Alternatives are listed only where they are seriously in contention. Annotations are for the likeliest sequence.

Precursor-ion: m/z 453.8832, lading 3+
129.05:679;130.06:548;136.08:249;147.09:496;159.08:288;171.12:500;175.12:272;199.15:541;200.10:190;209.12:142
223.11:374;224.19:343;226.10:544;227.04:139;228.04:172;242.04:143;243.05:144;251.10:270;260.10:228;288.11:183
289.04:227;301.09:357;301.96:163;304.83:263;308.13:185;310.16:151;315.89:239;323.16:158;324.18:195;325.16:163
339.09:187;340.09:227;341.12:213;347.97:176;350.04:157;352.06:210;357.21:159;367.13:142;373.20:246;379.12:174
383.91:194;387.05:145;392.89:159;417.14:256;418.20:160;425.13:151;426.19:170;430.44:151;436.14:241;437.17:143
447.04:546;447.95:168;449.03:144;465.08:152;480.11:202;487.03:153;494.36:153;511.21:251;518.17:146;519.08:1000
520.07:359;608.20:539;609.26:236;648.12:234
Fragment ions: none made
Candidate: unassigned
Measured neutral mass: 1358.628 Da

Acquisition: The sample derives from Mus musculus. The data come from Orbitrap Fusion Lumos. The fragment scans are low resolution (about ±0.5 m/z).